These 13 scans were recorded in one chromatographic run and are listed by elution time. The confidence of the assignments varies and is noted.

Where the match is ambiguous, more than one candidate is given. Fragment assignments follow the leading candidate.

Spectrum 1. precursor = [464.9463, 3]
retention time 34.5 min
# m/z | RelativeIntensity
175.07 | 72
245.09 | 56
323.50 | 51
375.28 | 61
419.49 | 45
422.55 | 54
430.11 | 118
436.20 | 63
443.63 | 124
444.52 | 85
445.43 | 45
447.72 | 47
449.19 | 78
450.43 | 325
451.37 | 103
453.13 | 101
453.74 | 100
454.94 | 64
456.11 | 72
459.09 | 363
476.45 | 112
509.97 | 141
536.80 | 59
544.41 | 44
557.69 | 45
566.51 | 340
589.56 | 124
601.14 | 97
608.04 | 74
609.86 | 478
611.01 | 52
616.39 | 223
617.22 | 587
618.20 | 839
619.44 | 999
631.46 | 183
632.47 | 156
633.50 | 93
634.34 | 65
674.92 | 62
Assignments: 609.86 -> b9^2, 459.09 -> prec-H2O^3, 566.51 -> b8^2, 450.43 -> b6-H2O^2, 509.97 -> b7^2, 589.56 -> y5, 476.45 -> y4, 601.14 -> b9-H2O^2, 375.28 -> y3
Potential peptides:
- (+304.21)-RGQGTLTLSR (secure, 99%)
Matched intensity: 30%
Bonds covered: 5 of 9
Taxon: Mus musculus
Residues whose order the peaks leave open: R1-T5

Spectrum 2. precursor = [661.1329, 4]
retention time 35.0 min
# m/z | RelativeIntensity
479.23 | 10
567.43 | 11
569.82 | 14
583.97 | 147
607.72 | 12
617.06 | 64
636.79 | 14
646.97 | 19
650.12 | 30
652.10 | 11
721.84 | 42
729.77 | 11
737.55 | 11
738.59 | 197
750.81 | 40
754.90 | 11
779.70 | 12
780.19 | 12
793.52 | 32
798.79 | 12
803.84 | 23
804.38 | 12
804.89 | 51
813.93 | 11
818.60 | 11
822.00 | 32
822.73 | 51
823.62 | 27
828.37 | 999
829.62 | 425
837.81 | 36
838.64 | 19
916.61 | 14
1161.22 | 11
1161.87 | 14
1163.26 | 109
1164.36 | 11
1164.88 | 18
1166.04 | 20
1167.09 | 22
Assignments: 738.59 -> y12^2, 583.97 -> b6^2, 721.84 -> y16^3, 750.81 -> y17^3, 793.52 -> y5, 803.84 -> b11^2
Potential peptides:
- (+304.21)-SSPASK(+304.21)PGSTPSRPSSAK(+304.21) (probable, 90%)
Matched intensity: 18%
Bonds covered: 5 of 17
Taxon: Mus musculus
Residues whose order the peaks leave open: P3-K6, P7-P11, S12-R13, P14-K18

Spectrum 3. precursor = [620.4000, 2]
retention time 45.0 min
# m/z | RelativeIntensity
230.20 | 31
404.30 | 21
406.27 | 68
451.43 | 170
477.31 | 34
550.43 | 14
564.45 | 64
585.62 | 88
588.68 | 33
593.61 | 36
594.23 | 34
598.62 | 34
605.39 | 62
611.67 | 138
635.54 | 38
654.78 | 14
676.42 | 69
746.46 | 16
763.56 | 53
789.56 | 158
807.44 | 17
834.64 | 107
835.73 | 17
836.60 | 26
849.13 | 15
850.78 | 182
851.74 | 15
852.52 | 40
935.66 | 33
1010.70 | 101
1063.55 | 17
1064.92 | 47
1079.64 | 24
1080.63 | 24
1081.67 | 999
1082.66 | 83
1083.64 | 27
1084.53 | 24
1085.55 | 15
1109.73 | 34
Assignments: 451.43 -> y1, 789.56 -> b6, 611.67 -> prec-H2O^2, 834.64 -> y6, 676.42 -> b5, 406.27 -> b1, 564.45 -> y2, 605.39 -> b4, 763.56 -> y5, 635.54 -> y3, 477.31 -> b2, 835.73 -> y6 13C
Potential peptides:
- (+304.21)-TAAGAIK(+304.21) (secure, 99%)
Matched intensity: 32%
Bonds covered: 5 of 6
Taxon: Mus musculus
Residues whose order the peaks leave open: A3-G4

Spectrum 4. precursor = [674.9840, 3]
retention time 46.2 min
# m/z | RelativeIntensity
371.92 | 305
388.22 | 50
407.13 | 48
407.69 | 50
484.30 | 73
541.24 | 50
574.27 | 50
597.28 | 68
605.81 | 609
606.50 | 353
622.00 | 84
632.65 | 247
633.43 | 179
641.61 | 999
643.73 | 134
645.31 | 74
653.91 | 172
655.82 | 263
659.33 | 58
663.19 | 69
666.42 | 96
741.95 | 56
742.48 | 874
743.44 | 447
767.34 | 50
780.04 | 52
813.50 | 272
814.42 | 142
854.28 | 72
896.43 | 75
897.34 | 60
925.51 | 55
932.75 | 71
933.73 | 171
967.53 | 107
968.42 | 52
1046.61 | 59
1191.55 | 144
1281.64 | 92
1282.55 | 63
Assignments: 641.61 -> b9^2, 742.48 -> y8, 605.81 -> b8^2, 743.44 -> y8 13C, 371.92 -> y8^2, 813.50 -> y9, 632.65 -> b9-H2O^2, 814.42 -> y9 13C, 967.53 -> b6, 1281.64 -> b9, 896.43 -> b5, 645.31 -> y7, 1282.55 -> b9 13C, 968.42 -> b6 13C, 574.27 -> y6, 767.34 -> b4, 388.22 -> y4
Potential peptides:
- (+304.21)-MDESEANEAPAGEAAAR (secure, 99%)
Matched intensity: 65%
Bonds covered: 8 of 16
Taxon: Mus musculus
Residues whose order the peaks leave open: M1-S4, N7-E8, G12-E13, A14-R17

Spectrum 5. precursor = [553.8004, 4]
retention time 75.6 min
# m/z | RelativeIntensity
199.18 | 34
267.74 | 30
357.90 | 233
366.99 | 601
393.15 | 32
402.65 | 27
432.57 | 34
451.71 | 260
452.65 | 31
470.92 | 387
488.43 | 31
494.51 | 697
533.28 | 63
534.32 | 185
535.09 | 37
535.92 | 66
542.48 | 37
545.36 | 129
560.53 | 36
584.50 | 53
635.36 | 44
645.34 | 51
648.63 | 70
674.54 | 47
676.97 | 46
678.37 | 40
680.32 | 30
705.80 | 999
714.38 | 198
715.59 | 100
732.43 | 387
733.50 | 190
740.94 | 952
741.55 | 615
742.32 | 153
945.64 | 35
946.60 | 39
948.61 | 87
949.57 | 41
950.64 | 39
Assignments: 705.80 -> b11^2, 740.94 -> y14^2 or b12^2, 494.51 -> y14^3, 366.99 -> y6^2 or b4^2, 732.43 -> y6 or b4, 357.90 -> y6-H2O^2 or b4-H2O^2, 714.38 -> y6-H2O or b4-H2O, 534.32 -> y4, 648.63 -> b9^2, 584.50 -> b8^2, 676.97 -> b10^2, 635.36 -> y5, 267.74 -> y4^2
Potential peptides:
- (+304.21)-TNVLGHLQQGGAPTPFDR (probable, 90%)
Matched intensity: 63%
Bonds covered: 7 of 17
Taxon: Mus musculus
Residues whose order the peaks leave open: T1-L4, G5-Q8, A12-P13, P15-R18

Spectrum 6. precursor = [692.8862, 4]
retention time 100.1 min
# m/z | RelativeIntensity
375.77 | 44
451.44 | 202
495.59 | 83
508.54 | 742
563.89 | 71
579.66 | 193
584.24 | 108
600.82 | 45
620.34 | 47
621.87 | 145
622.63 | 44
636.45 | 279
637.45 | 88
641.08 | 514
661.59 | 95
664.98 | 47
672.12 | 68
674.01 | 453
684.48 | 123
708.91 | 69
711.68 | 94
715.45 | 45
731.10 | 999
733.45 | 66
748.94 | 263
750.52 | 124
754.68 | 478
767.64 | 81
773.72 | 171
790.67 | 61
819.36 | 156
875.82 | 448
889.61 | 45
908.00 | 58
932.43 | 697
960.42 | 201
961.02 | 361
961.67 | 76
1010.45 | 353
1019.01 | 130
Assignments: 508.54 -> y2, 932.43 -> b14^2, 875.82 -> b13^2, 1010.45 -> b16^2, 636.45 -> y4, 748.94 -> y12^2, 451.44 -> y1, 960.42 -> b15^2 or y16-NH3^2, 579.66 -> y3, 819.36 -> b12^2, 750.52 -> y5, 637.45 -> y4 13C, 495.59 -> b6^2, 733.45 -> y5-NH3, 790.67 -> b11^2, 889.61 -> y7-NH3, 375.77 -> y5^2
Potential peptides:
- (+304.21)-LC(+57.02)VGVRPGEC(+57.02)FGLLGVNGAGK(+304.21) (secure, 99%)
Matched intensity: 48%
Bonds covered: 11 of 20
Taxon: Mus musculus
Residues whose order the peaks leave open: L1-R6, P7-E9, C10-F11, G15-V16

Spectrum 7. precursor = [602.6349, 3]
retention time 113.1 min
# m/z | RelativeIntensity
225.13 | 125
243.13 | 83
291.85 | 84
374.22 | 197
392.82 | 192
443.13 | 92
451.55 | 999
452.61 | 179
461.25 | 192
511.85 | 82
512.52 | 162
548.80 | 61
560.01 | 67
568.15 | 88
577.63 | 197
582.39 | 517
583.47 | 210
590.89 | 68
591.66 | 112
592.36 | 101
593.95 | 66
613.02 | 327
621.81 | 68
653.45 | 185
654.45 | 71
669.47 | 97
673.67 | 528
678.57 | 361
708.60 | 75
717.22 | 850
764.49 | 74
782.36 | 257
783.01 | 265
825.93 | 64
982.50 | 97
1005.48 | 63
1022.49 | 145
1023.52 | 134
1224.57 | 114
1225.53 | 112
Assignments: 451.55 -> y1, 717.22 -> y11^2, 673.67 -> y10^2, 582.39 -> y2, 678.57 -> b13^2, 613.02 -> b12^2, 782.36 -> y12^2, 583.47 -> y2 13C, 374.22 -> b3, 577.63 -> b11^2, 392.82 -> y4^2, 461.25 -> b4, 653.45 -> y3, 452.61 -> y1 13C, 1022.49 -> b10, 225.13 -> b2-H2O, 1224.57 -> b12, 591.66 -> y9^2, 669.47 -> b13-H2O^2, 291.85 -> y2^2, 243.13 -> b2, 511.85 -> b10^2, 654.45 -> y3 13C, 1005.48 -> b10-NH3
Potential peptides:
- (+42.01)-SIMSYNGGAVMAMK(+304.21) (secure, 99%)
Matched intensity: 79%
Bonds covered: 8 of 13
Taxon: Mus musculus
Residues whose order the peaks leave open: S1-I2, N6-V10

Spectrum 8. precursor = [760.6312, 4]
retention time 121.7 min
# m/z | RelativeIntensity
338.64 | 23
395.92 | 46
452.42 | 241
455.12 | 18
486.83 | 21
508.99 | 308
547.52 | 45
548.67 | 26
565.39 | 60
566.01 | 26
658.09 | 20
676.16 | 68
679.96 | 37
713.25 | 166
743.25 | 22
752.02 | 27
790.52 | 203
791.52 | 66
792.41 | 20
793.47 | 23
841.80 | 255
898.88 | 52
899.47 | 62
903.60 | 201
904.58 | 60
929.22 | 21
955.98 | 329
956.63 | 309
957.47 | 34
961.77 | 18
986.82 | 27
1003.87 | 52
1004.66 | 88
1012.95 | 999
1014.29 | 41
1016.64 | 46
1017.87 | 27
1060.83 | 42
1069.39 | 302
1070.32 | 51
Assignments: 1012.95 -> y16^2, 955.98 -> y15^2, 508.99 -> b6^2, 1069.39 -> y17^2, 841.80 -> y13^2, 452.42 -> b5^2, 790.52 -> b4, 903.60 -> b5, 713.25 -> y17^3, 791.52 -> b4 13C, 904.58 -> b5 13C, 898.88 -> y14^2, 1016.64 -> b6, 547.52 -> b2
Potential peptides:
- (+304.21)-EIENLILNDPDFQHEDYNFLTR (probable, 90%)
Matched intensity: 73%
Bonds covered: 7 of 21
Residues whose order the peaks leave open: E1-I2, E3-N4, P10-R22

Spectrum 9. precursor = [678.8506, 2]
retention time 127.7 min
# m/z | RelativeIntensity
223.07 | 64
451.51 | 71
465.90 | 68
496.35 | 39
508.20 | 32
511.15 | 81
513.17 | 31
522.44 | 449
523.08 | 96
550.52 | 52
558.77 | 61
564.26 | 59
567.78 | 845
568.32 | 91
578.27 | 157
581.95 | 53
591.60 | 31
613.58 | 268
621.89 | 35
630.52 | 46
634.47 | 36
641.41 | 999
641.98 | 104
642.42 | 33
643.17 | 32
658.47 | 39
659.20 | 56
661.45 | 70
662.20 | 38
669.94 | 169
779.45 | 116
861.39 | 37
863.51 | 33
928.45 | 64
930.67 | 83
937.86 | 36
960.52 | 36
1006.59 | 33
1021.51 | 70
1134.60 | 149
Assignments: 669.94 -> prec-H2O^2, 578.27 -> b3, 1134.60 -> b7, 779.45 -> y6, 1021.51 -> b6, 223.07 -> y2, 496.35 -> y4, 861.39 -> b5
Potential peptides:
- (+304.21)-TATPWC(+57.02)IFG (probable, 90%)
Matched intensity: 16%
Bonds covered: 4 of 8
Taxon: Mus musculus
Residues whose order the peaks leave open: T1-T3, P4-W5, F8-G9

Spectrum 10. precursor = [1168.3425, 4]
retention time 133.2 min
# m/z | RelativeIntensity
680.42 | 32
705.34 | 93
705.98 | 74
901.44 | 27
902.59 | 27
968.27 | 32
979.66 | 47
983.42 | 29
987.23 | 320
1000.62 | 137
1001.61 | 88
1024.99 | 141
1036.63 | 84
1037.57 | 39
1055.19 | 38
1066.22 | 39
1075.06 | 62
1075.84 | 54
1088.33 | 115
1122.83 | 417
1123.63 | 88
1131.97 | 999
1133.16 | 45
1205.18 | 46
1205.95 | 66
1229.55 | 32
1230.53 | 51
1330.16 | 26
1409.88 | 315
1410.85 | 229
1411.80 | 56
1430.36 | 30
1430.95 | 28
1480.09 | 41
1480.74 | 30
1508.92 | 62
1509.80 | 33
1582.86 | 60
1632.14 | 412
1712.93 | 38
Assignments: 1131.97 -> b17^2, 1122.83 -> b17-H2O^2, 1409.88 -> y10, 1410.85 -> y10 13C, 1000.62 -> b6, 705.34 -> y10^2, 1001.61 -> b6 13C, 1036.63 -> y7, 1508.92 -> y11, 1075.06 -> b16^2, 979.66 -> y6, 1205.18 -> y20^2, 1480.09 -> b24^2, 1037.57 -> y7 13C, 1712.93 -> y13, 1509.80 -> y11 13C, 680.42 -> y3, 1430.36 -> b23^2
Potential peptides:
- (+304.21)-C(+57.02)GDPEHPEC(+57.02)FSSLNITIPVSLSNVGFVPLYGGNQTQK(+304.21) (probable, 90%)
Matched intensity: 61%
Bonds covered: 10 of 36
Taxon: Mus musculus
Residues whose order the peaks leave open: C1-H6, P7-T16, P18-N23, G25-F26, P28-Y30, G32-Q34, T35-K37

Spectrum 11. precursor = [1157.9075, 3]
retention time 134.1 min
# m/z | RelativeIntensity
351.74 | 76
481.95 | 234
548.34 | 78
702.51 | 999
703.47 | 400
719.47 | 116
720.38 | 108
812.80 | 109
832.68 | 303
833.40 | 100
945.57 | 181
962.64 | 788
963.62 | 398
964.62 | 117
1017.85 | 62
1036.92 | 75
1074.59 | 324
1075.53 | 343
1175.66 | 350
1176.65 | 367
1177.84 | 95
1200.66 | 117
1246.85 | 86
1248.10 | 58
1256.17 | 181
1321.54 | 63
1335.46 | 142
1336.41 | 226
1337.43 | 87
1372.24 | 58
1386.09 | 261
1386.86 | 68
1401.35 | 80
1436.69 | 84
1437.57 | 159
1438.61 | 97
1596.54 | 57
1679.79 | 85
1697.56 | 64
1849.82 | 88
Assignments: 702.51 -> y4, 962.64 -> y6, 703.47 -> y4 13C, 963.62 -> y6 13C, 1175.66 -> b7, 1074.59 -> b6, 832.68 -> b4, 1386.09 -> b20^2, 481.95 -> y6^2, 945.57 -> b5, 1437.57 -> y10, 719.47 -> b3, 812.80 -> y11^2, 1438.61 -> y10 13C, 1246.85 -> b18-H2O^2, 548.34 -> y2, 351.74 -> y4^2, 1036.92 -> y15^2, 1017.85 -> b14^2
Potential peptides:
- (+304.21)-EVWLLETPQADDFWC(+57.02)EGEPYPGPK(+304.21) (probable, 90%)
Matched intensity: 66%
Bonds covered: 11 of 23
Taxon: Mus musculus
Residues whose order the peaks leave open: E1-W3, P8-Q9, A10-F13, C15-E18, P19-Y20, P21-G22, P23-K24

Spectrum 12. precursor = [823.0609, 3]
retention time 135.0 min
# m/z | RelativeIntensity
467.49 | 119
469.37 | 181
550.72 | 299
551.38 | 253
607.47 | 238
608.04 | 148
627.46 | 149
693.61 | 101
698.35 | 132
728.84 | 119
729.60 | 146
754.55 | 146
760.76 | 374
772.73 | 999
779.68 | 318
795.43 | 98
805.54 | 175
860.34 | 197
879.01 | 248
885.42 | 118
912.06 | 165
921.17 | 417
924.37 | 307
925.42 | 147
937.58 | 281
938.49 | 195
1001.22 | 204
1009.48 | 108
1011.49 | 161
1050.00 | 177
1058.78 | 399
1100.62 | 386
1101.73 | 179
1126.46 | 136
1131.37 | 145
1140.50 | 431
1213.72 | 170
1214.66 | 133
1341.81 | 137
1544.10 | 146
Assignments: 772.73 -> b10^2, 1140.50 -> b16^2, 921.17 -> b13^2, 1058.78 -> b15^2, 1100.62 -> b6, 924.37 -> y8, 937.58 -> b5, 607.47 -> b7^2, 1001.22 -> b14^2, 938.49 -> b5 13C, 469.37 -> b5^2, 1101.73 -> b6 13C, 1213.72 -> b7, 912.06 -> b13-H2O^2, 1011.49 -> y9, 925.42 -> y8 13C, 1341.81 -> b8, 1126.46 -> y10, 1214.66 -> b7 13C, 698.35 -> y6, 728.84 -> b9^2, 885.42 -> b12^2
Potential peptides:
- (+304.21)-EYLNLYLQDSPEAC(+57.02)DYGL (secure, 99%)
Matched intensity: 63%
Bonds covered: 11 of 17
Taxon: Mus musculus
Residues whose order the peaks leave open: E1-L5, P11-E12, G17-L18

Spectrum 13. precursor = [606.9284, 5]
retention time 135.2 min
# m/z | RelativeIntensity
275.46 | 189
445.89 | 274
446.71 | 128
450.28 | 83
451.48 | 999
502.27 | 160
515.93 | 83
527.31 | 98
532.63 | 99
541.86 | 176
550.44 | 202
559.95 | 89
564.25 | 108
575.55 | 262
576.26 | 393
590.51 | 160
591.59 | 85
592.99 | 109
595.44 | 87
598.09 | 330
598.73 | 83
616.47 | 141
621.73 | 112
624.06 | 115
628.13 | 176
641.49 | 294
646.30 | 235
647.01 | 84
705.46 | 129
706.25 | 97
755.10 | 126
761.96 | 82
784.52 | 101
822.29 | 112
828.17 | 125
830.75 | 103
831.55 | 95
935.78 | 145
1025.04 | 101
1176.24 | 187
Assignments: 451.48 -> y1, 576.26 -> y8^2, 550.44 -> y2, 590.51 -> a3, 705.46 -> b4, 755.10 -> b11^2, 1025.04 -> b17-H2O^2, 761.96 -> y12^2
Potential peptides:
- (+304.21)-AEISNAIDQYVTGTIGEGEDLVK(+304.21) (uncertain, 60%)

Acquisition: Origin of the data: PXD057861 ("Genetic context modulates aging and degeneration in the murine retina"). Sample: Mus musculus. Sample details: material: retina; mixed conditions: nine mouse strains at 4, 12 and 18 months, both sexes, plus pooled carrier channel. Proteolysis: trypsin. The spectra come from Orbitrap Eclipse, and fragmentation was by CID. Fragment masses are of low resolution, good to about 0.5 m/z.